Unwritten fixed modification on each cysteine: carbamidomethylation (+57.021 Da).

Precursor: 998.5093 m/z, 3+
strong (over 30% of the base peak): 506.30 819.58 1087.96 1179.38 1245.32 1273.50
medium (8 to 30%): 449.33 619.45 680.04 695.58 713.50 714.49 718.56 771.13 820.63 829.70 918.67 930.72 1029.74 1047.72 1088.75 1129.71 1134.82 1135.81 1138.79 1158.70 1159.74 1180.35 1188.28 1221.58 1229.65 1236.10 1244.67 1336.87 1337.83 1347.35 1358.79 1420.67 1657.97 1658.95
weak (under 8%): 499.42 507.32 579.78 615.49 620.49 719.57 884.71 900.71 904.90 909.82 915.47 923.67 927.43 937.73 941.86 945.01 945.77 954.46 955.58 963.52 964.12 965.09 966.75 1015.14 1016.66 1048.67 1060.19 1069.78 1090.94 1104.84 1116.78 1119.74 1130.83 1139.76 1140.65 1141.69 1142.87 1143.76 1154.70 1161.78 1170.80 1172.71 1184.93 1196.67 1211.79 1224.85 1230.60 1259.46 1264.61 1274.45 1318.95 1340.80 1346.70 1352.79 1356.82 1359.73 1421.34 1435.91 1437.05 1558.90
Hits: {"TGPAATTLSDTAAAESLVDSSEVTVIGFFK[Label:13C(6)15N(2)]": "firm, 99%"}
Theoretical neutral mass: 2992.5008 Da | Error: +1.8 ppm | Matched intensity: 69% | Bonds covered: 18 of 29 | Organism: Mus musculus | Observed mass: 2992.506 Da | Stretches of unproven order: T1-T6, T7-L8, S9-D10, S16-L17, D19-S20
Ion assignments: 1179.38 [b25-18^2+], 1273.50 [b27^2+], 506.30 [y4], 1087.96 [b23^2+], 819.58 [y7], 918.67 [y8], 619.45 [y5], 1188.28 [b25^2+], 1244.67 [b26^2+], 771.13 [b17-18^2+], 1358.79 [b15], 718.56 [y6], 1129.71 [b24-18^2+], 1047.72 [y9], 1138.79 [b24^2+], 1229.65 [b14], 1420.67 [b29^2+], 829.70 [b18^2+], 1134.82 [y10], 449.33 [y3], 1158.70 [b13], 1336.87 [y12], 695.58 [b8-18], 820.63 [y7 iso1], 1029.74 [y9-18 or b22-18^2+], 930.72 [b20^2+], 1337.83 [y12 iso1], 1658.95 [b18 iso1], 714.49 [b16-18^2+], 1135.81 [y10 iso1], 713.50 [b8], 1657.97 [b18], 1159.74 [b13 iso1], 680.04 [b15^2+], 1437.05 [y13 iso1], 1435.91 [y13], 1359.73 [b15 iso1], 1048.67 [y9 iso1], 1230.60 [b14 iso1], 507.32 [y4 iso1], 620.49 [y5 iso1], 1016.66 [b11], 1558.90 [b17], 1211.79 [b14-18], 499.42 [b6], 1116.78 [y10-18], 719.57 [y6 iso1], 900.71 [y8-18], 915.47 [b10]

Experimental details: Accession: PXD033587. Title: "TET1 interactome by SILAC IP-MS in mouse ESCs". The sample was taken from Mus musculus. The study asks whether TET1 has catalytic activity-independent functions at bivalent genes in mouse embryonic stem cells by mapping its protein interactome. FLAG-tagged TET1 immunoprecipitates were compared with empty-vector immunoprecipitates by SILAC, in two label-swapped biological replicates. The sample: material: embryonic stem cells; silac mix: empty vector IP (light) vs Tet1 FLAG IP (heavy). The digestion used trypsin. Fragmentation: CID; instrument: LTQ Orbitrap Velos. Fragments were measured at unit resolution, so match them within 0.5 m/z.